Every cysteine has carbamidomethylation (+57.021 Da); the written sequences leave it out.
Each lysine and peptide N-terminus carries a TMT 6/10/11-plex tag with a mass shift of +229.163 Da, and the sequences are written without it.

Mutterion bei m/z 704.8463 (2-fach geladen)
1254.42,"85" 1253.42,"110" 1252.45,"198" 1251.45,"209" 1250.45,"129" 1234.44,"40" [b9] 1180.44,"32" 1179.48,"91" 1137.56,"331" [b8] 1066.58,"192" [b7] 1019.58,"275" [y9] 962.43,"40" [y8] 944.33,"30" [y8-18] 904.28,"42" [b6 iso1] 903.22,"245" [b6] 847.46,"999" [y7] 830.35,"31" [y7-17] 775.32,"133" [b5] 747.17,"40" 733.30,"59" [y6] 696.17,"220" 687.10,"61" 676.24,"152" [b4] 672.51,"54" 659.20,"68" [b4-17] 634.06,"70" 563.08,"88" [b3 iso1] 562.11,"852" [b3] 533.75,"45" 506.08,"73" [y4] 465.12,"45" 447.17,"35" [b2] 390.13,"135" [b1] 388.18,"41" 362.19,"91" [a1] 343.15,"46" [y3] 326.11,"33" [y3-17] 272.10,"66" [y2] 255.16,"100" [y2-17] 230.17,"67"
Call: CGDNVQYAPR
Certainty: very strong, 99%
PTMs: only the fixed ones | Molecular formula: C56[13C]4H94N17[15N]O19S | From protein: Ephrin type-B receptor 2 (EPHB2, P29323) | Observed mass: 1407.678 Da | Stretches of unproven order: none

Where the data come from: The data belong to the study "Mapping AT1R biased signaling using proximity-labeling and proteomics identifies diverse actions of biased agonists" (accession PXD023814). The sample was sourced from Homo sapiens. Sample details: material: cells (streptavidin-enriched proximity-labeled proteins); genotype: doxycycline-inducible AT1R-APEX overexpression; extract: biotin-streptavidin enrichment; method: TMT multiplexed labeling, Orbitrap. Cleavage enzyme: trypsin. Which fragmentation method? CID. Low-resolution MS/MS; allow 0.5 m/z on fragment masses.